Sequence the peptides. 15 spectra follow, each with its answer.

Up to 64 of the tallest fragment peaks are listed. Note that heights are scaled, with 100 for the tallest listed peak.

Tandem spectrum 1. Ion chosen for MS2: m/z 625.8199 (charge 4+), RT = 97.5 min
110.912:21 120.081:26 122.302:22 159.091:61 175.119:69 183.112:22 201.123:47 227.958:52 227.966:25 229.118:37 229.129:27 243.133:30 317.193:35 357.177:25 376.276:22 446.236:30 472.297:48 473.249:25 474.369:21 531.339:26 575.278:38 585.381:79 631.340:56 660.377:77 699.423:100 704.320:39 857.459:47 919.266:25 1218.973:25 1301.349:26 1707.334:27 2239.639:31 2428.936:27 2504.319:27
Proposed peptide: [+229.1629]-LELNIQDLEEQLEEEEAAR
ID confidence: 90%
Competing matches: nothing close
Elemental formula: C103[13C]4H175N26[15N]O41
Monoisotopic mass: 2499.2543 Da
Cleavages seen: 8 of 18
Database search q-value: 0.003
Interpreted peaks: 175.119 is y1, 229.129 is y2-NH3, 317.193 is y3, 357.177 is internal-ELN, 446.236 is y4, 472.297 is b2, 575.278 is y5, 585.381 is b3, 699.423 is b4, 704.320 is y6

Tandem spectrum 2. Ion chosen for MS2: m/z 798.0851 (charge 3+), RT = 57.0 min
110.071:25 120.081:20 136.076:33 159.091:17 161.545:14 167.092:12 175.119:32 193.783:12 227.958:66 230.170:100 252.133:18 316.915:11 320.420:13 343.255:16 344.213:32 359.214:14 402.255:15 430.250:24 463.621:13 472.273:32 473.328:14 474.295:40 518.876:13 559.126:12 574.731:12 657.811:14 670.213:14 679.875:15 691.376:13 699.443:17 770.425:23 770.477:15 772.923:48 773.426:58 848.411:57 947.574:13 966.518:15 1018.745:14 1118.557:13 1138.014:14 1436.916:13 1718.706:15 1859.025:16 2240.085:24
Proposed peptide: [+229.1629]-NQFNDPATQAEWTQK[+229.1629]R
ID confidence: 90%
Competing matches: nothing close
Elemental formula: C99[13C]8H164N28[15N]2O32
Monoisotopic mass: 2391.2337 Da
Cleavages seen: 4 of 15
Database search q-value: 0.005
Interpreted peaks: 120.081 is immonium F, 159.091 is immonium W, 175.119 is y1, 230.170 is intact tag, 344.213 is b1, 472.273 is b2, 679.875 is y9-H2O(2+), 772.923 is y11(2+), 773.426 is y11(2+) M+1, 848.411 is b5

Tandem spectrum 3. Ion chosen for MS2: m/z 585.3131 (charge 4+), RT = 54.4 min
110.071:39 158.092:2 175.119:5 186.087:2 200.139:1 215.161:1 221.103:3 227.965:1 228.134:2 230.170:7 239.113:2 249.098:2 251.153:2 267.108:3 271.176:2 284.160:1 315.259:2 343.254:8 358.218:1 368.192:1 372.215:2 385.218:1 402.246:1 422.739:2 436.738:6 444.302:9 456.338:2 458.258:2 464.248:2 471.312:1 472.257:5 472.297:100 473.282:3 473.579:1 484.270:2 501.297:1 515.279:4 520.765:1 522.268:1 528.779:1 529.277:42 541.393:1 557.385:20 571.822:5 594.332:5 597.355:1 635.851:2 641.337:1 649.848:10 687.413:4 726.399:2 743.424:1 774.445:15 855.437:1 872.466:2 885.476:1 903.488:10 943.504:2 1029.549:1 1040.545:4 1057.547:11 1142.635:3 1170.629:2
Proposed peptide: [+229.1629]-RDLEEANIQHESTLANLR
ID confidence: 99%
Competing matches: nothing close
Elemental formula: C95[13C]4H165N30[15N]O34
Monoisotopic mass: 2337.2240 Da
Cleavages seen: 13 of 17
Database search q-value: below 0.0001
Interpreted peaks: 110.071 is immonium H, 158.092 is y1-NH3, 175.119 is y1, 186.087 is internal-AN, 200.139 is internal-NI-CO, 228.134 is internal-NI, 230.170 is intact tag, 239.113 is internal-HE-CO, 249.098 is internal-HE-H2O, 251.153 is b2(2+), 267.108 is internal-HE, 271.176 is y2-NH3, 372.215 is b4(2+), 385.218 is y3-NH3, 402.246 is y3, 436.738 is b5(2+), 472.257 is b6(2+), 473.282 is y4, 484.270 is b2-NH3, 501.297 is b2, 520.765 is b7-NH3(2+), 522.268 is b11(3+), 529.277 is b7(2+), 597.355 is b3-NH3, 649.848 is b9(2+), 687.413 is y6, 726.399 is b4-NH3, 743.424 is b4, 774.445 is y7, 855.437 is b5-NH3, 872.466 is b5, 885.476 is y8-H2O, 903.488 is y8, 943.504 is b6, 1029.549 is a7, 1040.545 is y9, 1057.547 is b7, 1142.635 is a8, 1170.629 is b8

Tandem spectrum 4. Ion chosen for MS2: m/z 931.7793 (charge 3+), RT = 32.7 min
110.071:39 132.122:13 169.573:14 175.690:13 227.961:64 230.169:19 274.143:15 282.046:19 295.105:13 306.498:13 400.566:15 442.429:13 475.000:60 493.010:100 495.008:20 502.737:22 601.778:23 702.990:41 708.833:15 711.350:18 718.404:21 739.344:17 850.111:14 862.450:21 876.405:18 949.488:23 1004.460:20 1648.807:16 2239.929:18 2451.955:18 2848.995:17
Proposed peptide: [+229.1629]-SGDSYHQQSQPQSNASGSGGGGGGK[+229.1629]
ID confidence: 90%
Competing matches: nothing close
Elemental formula: C107[13C]8H179N35[15N]2O44
Monoisotopic mass: 2792.3116 Da
Cleavages seen: 6 of 24
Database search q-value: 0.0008
Interpreted peaks: 110.071 is immonium H, 230.169 is intact tag, 502.737 is b7(2+), 711.350 is a5, 718.404 is y7, 739.344 is b5, 862.450 is y9, 876.405 is b6, 949.488 is y10, 1004.460 is b7

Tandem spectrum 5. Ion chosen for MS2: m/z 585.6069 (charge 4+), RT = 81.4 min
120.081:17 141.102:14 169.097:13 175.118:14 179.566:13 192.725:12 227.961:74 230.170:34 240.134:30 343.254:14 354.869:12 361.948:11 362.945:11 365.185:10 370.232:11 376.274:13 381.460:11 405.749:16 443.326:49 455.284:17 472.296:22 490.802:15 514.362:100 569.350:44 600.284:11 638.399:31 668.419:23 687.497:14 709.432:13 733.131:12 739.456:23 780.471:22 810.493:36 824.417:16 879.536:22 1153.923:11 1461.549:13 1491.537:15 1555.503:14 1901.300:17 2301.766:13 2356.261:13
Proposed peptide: [+229.1629]-EPLVAAVAAAPAAVVAAPAPVVR
ID confidence: 90%
Competing matches: nothing close
Elemental formula: C105[13C]4H184N27[15N]O28
Monoisotopic mass: 2338.3939 Da
Cleavages seen: 9 of 22
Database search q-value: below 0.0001
Interpreted peaks: 175.118 is y1, 230.170 is intact tag, 240.134 is internal-AAP, 569.350 is b3, 638.399 is y6, 668.419 is b4, 709.432 is y7, 739.456 is b5, 780.471 is y8, 810.493 is b6, 879.536 is y9

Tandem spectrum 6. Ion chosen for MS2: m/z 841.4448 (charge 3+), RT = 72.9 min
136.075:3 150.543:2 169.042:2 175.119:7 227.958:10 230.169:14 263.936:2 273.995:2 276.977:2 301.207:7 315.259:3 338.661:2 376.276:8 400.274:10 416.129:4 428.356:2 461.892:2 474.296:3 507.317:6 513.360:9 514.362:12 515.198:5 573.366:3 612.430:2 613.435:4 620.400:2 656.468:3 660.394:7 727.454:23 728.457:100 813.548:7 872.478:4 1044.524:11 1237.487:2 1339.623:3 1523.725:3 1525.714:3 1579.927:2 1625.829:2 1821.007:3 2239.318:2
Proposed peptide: [+229.1629]-IMVSPDGDVTVTNDGATIMK[+229.1629]
ID confidence: 90%
Competing matches: nothing close
Elemental formula: C102[13C]8H186N24[15N]2O36S2
Monoisotopic mass: 2521.3174 Da
Cleavages seen: 8 of 19
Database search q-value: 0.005
Interpreted peaks: 230.169 is intact tag, 315.259 is a1, 376.276 is y1, 474.296 is b2, 507.317 is y2, 573.366 is b3, 620.400 is y3, 660.394 is b4, 872.478 is b6, 1044.524 is b8

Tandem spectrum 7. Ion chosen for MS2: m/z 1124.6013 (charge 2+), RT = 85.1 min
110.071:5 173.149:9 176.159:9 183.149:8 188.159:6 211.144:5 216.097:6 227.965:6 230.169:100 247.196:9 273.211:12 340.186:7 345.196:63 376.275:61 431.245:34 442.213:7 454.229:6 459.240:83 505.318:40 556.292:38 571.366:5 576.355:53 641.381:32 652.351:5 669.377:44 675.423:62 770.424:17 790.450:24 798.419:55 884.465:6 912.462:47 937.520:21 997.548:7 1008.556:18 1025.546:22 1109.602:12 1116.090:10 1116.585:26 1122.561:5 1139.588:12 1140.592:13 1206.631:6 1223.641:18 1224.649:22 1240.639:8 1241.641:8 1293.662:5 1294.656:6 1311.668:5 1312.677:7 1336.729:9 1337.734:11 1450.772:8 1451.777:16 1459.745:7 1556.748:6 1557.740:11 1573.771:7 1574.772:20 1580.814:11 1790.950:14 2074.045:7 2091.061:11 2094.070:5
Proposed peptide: [+229.1629]-DNPLENLNTAFDVAEK[+229.1629]
ID confidence: 99%
Competing matches: nothing close
Elemental formula: C93[13C]8H160N22[15N]2O33
Monoisotopic mass: 2247.1789 Da
Cleavages seen: 15 of 15
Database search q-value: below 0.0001
Interpreted peaks: 183.149 is internal-PL-CO, 211.144 is internal-PL, 216.097 is internal-NT, 230.169 is intact tag, 340.186 is internal-PLE, 345.196 is b1, 376.275 is y1, 431.245 is a2, 442.213 is b2-NH3, 454.229 is internal-NPLE, 459.240 is b2, 505.318 is y2, 556.292 is b3, 576.355 is y3, 641.381 is a4, 652.351 is b4-NH3, 669.377 is b4, 675.423 is y4, 770.424 is a5, 790.450 is y5, 798.419 is b5, 884.465 is a6, 912.462 is b6, 937.520 is y6, 997.548 is a7, 1008.556 is y7, 1025.546 is b7, 1109.602 is y8, 1116.090 is p-NH3(2+), 1116.585 is p-NH3(2+) M+1, 1122.561 is b8-NH3, 1139.588 is b8, 1140.592 is b8 M+1, 1223.641 is y9, 1224.649 is y9 M+1, 1240.639 is b9, 1241.641 is b9 M+1, 1293.662 is b10-H2O, 1294.656 is b10-NH3, 1311.668 is b10, 1312.677 is b10 M+1, 1336.729 is y10, 1337.734 is y10 M+1, 1450.772 is y11, 1556.748 is b12-NH3, 1557.740 is b12-NH3 M+1, 1573.771 is b12

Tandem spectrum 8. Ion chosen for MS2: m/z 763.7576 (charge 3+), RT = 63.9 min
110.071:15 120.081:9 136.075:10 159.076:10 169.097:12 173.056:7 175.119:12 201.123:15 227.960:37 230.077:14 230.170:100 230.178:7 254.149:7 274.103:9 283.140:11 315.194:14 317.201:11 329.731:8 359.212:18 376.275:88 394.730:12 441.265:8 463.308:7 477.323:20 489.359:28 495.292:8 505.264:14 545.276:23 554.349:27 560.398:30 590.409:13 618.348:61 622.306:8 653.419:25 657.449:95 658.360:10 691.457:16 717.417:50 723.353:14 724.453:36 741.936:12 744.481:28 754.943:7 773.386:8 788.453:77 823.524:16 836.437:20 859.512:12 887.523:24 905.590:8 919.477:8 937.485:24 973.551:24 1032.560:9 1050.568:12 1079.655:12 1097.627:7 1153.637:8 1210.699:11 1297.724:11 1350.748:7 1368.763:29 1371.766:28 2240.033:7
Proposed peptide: [+229.1629]-M[+15.9949]GAIVAVTGDGVNDSPALK[+229.1629]
ID confidence: 99%
Competing matches: nothing close
Elemental formula: C93[13C]8H171N23[15N]2O32S
Monoisotopic mass: 2288.2452 Da
Cleavages seen: 12 of 18
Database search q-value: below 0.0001
Interpreted peaks: 159.076 is internal-TG, 169.097 is internal-PA, 173.056 is internal-GD, 201.123 is internal-VT, 230.077 is internal-ND, 230.170 is intact tag, 274.103 is internal-TGD, 376.275 is y1, 441.265 is b3-CH4SO, 489.359 is y2, 505.264 is b3, 554.349 is b4-CH4SO, 560.398 is y3, 618.348 is b4, 653.419 is b5-CH4SO, 657.449 is y4, 717.417 is b5, 724.453 is b6-CH4SO, 744.481 is y5, 788.453 is b6, 823.524 is b7-CH4SO, 859.512 is y6, 887.523 is b7, 973.551 is y7, 1153.637 is b11-CH4SO

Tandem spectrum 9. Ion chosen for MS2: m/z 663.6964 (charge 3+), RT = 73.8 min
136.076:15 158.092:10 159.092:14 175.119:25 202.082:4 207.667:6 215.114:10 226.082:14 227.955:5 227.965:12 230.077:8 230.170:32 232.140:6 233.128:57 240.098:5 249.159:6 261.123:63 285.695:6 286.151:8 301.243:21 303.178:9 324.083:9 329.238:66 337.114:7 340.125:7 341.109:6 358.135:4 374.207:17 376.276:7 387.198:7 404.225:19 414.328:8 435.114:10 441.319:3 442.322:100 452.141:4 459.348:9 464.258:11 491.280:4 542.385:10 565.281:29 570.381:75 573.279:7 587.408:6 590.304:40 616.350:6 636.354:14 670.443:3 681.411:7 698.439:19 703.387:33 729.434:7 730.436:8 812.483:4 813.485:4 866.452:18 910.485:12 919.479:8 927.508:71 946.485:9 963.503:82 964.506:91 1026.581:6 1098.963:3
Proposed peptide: [+229.1629]-VIQQNDVPYIWTAGR
ID confidence: 99%
Competing matches: nothing close
Elemental formula: C88[13C]4H142N23[15N]O25
Monoisotopic mass: 1988.0683 Da
Cleavages seen: 14 of 14
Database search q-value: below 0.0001
Interpreted peaks: 136.076 is immonium Y, 158.092 is y1-NH3, 159.092 is immonium W, 175.119 is y1, 202.082 is internal-ND-CO, 215.114 is y2-NH3, 230.077 is internal-ND, 230.170 is intact tag, 232.140 is y2, 233.128 is internal-PY-CO, 261.123 is internal-PY, 286.151 is y3-NH3, 301.243 is a1, 303.178 is y3, 329.238 is b1, 358.135 is internal-QND, 374.207 is internal-PYI, 387.198 is y4-NH3, 404.225 is y4, 414.328 is a2, 442.322 is b2, 542.385 is a3, 570.381 is b3, 573.279 is y5-NH3, 590.304 is y5, 670.443 is a4, 681.411 is b4-NH3, 698.439 is b4, 703.387 is y6, 812.483 is b5, 813.485 is b5 M+1, 866.452 is y7, 910.485 is b6-NH3, 927.508 is b6, 946.485 is y8-NH3, 963.503 is y8, 964.506 is y8 M+1, 1026.581 is b7

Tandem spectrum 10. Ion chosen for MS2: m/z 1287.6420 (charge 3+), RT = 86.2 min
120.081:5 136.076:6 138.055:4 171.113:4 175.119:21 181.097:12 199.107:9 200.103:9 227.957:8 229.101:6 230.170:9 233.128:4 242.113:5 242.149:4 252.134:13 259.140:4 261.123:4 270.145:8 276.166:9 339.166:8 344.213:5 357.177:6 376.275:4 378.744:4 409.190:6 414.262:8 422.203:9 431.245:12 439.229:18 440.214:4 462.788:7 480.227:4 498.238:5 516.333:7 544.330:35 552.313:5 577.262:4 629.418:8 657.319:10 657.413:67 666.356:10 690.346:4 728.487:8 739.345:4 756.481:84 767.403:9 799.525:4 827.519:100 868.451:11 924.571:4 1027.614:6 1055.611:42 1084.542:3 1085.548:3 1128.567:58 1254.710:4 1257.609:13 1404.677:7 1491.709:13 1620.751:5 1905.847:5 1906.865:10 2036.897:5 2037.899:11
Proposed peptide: [+229.1629]-NSLLVAPMPTASTAQIMGNNESFEPYTTNIYTR
ID confidence: 99%
Competing matches: nothing close
Elemental formula: C166[13C]4H267N42[15N]O55S2
Monoisotopic mass: 3859.8964 Da
Cleavages seen: 22 of 32
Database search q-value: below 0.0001
Interpreted peaks: 120.081 is immonium F, 136.076 is immonium Y, 171.113 is internal-VA, 175.119 is y1, 181.097 is internal-PT-H2O, 199.107 is internal-PT, 200.103 is internal-AQ, 229.101 is internal-PM, 230.170 is intact tag, 233.128 is internal-PY-CO, 242.149 is internal-QI, 252.134 is internal-PTA-H2O, 259.140 is y2-NH3, 261.123 is internal-PY, 270.145 is internal-PTA, 276.166 is y2, 344.213 is b1, 357.177 is internal-PTAS, 422.203 is y3-NH3, 431.245 is b2, 439.229 is y3, 498.238 is internal-PMPTA, 516.333 is a3, 544.330 is b3, 552.313 is y4, 577.262 is internal-PYTTN, 629.418 is a4, 657.413 is b4, 666.356 is y5, 690.346 is internal-PYTTNI, 728.487 is a5, 756.481 is b5, 767.403 is y6, 799.525 is a6, 827.519 is b6, 868.451 is y7, 924.571 is b7, 1027.614 is a8, 1055.611 is b8, 1128.567 is y9, 1257.609 is y10, 1404.677 is y11, 1491.709 is y12, 1620.751 is y13, 1905.847 is y16, 1906.865 is y16 M+1, 2036.897 is y17, 2037.899 is y17 M+1

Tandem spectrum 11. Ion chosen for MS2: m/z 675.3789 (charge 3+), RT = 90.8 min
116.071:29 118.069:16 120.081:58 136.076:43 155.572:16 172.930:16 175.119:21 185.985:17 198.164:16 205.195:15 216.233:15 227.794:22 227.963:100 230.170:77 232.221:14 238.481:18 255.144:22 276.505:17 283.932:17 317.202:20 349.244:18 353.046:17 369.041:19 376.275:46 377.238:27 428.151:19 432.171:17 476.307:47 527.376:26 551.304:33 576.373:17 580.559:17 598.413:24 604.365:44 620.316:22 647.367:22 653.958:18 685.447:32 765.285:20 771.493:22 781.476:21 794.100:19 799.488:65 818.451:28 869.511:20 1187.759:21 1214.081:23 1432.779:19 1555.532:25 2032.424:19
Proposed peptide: [+229.1629]-AIIASNIMYVVGQYPR
ID confidence: 90%
Competing matches: nothing close
Elemental formula: C90[13C]4H151N22[15N]O24S
Monoisotopic mass: 2023.1128 Da
Cleavages seen: 7 of 15
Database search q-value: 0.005
Interpreted peaks: 136.076 is immonium Y, 175.119 is y1, 230.170 is intact tag, 255.144 is y2-NH3, 527.376 is b3, 598.413 is b4, 620.316 is y5, 685.447 is b5, 771.493 is a6, 781.476 is b6-H2O, 799.488 is b6, 818.451 is y7

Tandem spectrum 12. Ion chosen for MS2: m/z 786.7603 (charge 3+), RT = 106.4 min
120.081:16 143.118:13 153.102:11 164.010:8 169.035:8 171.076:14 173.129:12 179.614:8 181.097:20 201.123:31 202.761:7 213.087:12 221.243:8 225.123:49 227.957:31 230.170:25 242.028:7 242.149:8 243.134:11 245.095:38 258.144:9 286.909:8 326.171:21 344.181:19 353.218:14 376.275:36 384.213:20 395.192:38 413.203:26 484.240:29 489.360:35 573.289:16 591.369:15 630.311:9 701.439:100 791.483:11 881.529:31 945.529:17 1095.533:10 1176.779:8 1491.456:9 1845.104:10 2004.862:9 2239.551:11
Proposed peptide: [+42.0106]-SLTSAAGIISLLDEPM[+15.9949]PDLK[+229.1629]
ID confidence: 90%
Competing matches: nothing close
Elemental formula: C101[13C]4H177N22[15N]O35S
Monoisotopic mass: 2357.2603 Da
Cleavages seen: 8 of 19
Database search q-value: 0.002
Interpreted peaks: 173.129 is internal-IS-CO, 201.123 is internal-IS, 213.087 is internal-PD, 225.123 is b2-H2O, 230.170 is intact tag, 242.149 is internal-AGI, 243.134 is b2, 245.095 is internal-PM[+15.9949], 326.171 is b3-H2O, 344.181 is b3, 376.275 is y1, 413.203 is b4-H2O, 484.240 is b5-H2O, 489.360 is y2, 573.289 is b6, 630.311 is b7, 701.439 is y4, 881.529 is y6-CH4SO, 945.529 is y6

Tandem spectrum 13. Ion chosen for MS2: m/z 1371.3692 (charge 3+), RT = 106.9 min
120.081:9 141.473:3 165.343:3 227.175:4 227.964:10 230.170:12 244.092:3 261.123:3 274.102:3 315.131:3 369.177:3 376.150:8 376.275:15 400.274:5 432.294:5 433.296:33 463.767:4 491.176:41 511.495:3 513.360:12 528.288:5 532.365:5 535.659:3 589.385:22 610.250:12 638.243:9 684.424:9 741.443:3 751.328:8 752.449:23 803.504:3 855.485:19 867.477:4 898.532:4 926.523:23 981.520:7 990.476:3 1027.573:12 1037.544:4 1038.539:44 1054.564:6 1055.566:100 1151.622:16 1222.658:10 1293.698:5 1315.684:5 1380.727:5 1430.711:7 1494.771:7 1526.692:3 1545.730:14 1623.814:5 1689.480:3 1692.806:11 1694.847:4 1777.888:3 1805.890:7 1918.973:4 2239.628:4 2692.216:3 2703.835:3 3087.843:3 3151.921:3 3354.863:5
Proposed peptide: [+229.1629]-GLLGNGNAEPYDDFLLIDGTLAENSAALGNDYGVGK[+229.1629]
ID confidence: 99%
Competing matches: nothing close
Elemental formula: C176[13C]8H285N43[15N]2O61
Monoisotopic mass: 4111.0792 Da
Cleavages seen: 28 of 35
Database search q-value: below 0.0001
Interpreted peaks: 120.081 is immonium F, 227.175 is internal-LL, 230.170 is intact tag, 244.092 is internal-EN, 261.123 is internal-PY, 274.102 is internal-DGT, 315.131 is internal-NAE, 376.150 is internal-PYD, 376.275 is y1, 400.274 is b2, 433.296 is y2, 491.176 is internal-PYDD, 513.360 is b3, 532.365 is y3, 589.385 is y4, 638.243 is internal-PYDDF, 684.424 is b5, 741.443 is b6, 751.328 is internal-PYDDFL, 752.449 is y5, 855.485 is b7, 867.477 is y6, 898.532 is a8, 926.523 is b8, 981.520 is y7, 1027.573 is a9, 1038.539 is y8, 1055.566 is b9, 1151.622 is y9, 1222.658 is y10, 1293.698 is y11, 1315.684 is b11, 1380.727 is y12, 1430.711 is b12, 1494.771 is y13, 1545.730 is b13, 1623.814 is y14, 1692.806 is b14, 1694.847 is y15, 1777.888 is a15, 1805.890 is b15, 1918.973 is b16

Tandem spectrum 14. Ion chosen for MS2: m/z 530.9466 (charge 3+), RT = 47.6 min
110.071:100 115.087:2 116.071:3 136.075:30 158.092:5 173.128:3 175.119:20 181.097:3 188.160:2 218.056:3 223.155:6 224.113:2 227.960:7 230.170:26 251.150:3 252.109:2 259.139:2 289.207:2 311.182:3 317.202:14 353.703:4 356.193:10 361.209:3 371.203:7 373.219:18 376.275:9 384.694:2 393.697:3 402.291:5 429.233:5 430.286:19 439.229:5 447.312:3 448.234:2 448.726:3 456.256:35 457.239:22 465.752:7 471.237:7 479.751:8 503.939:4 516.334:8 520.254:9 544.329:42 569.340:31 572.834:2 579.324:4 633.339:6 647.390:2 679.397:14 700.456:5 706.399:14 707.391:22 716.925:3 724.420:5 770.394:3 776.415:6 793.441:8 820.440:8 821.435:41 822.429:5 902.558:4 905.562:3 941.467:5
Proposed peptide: [+229.1629]-SLNYNHLM[+15.9949]PTR
ID confidence: 99%
Competing matches: nothing close
Elemental formula: C66[13C]4H112N19[15N]O20S
Monoisotopic mass: 1589.8187 Da
Cleavages seen: 9 of 10
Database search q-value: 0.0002
Interpreted peaks: 110.071 is immonium H, 136.075 is immonium Y, 158.092 is y1-NH3, 175.119 is y1, 223.155 is internal-HL-CO, 224.113 is internal-NH-CO, 230.170 is intact tag, 251.150 is internal-HL, 252.109 is internal-NH, 259.139 is y2-NH3, 289.207 is a1, 317.202 is b1, 356.193 is y3-NH3, 373.219 is y3, 402.291 is a2, 430.286 is b2, 456.256 is y4-CH4SO, 471.237 is b6-NH3(2+), 479.751 is b6(2+), 516.334 is a3, 520.254 is y4, 544.329 is b3, 569.340 is y5-CH4SO, 633.339 is y5, 679.397 is a4, 706.399 is y6-CH4SO, 707.391 is b4, 770.394 is y6, 793.441 is a5, 820.440 is y7-CH4SO, 821.435 is b5, 941.467 is b6-NH3

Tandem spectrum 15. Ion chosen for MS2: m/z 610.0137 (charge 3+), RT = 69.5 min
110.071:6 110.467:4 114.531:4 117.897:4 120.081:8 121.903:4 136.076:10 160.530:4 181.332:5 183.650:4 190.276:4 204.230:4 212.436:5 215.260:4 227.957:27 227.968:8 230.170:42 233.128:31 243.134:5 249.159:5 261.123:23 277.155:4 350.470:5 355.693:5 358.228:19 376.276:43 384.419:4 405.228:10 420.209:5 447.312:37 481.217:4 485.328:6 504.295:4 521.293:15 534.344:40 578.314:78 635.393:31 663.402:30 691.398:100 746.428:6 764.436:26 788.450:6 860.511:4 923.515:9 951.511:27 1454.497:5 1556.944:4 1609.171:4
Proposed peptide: [+229.1629]-QYGIPYIETSAK[+229.1629]
ID confidence: 99%
Competing matches: nothing close
Elemental formula: C79[13C]8H136N16[15N]2O24
Monoisotopic mass: 1827.0184 Da
Cleavages seen: 11 of 11
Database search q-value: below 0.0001
Interpreted peaks: 136.076 is immonium Y, 230.170 is intact tag, 233.128 is internal-PY-CO, 243.134 is internal-IE, 249.159 is internal-YI-CO, 261.123 is internal-PY, 277.155 is internal-YI, 358.228 is b1, 376.276 is y1, 447.312 is y2, 521.293 is b2, 534.344 is y3, 578.314 is b3, 635.393 is y4, 663.402 is a4, 691.398 is b4, 746.428 is y5-H2O, 764.436 is y5, 788.450 is b5, 923.515 is a6, 951.511 is b6

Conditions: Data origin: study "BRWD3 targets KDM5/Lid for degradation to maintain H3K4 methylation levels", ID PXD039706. Sample: Drosophila melanogaster. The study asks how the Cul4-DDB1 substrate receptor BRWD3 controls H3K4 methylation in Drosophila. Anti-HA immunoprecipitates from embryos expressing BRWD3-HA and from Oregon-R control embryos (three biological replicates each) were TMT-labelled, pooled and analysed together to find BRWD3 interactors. Sample details: material: embryos; time: 18-24 h after egg laying; extract: anti-HA immunoprecipitation; mixed conditions: BRWD3-HA IP and Oregon-R control IP, 3 replicates each. The digestion used trypsin. Note that the data were acquired on Orbitrap Fusion with HCD fragmentation.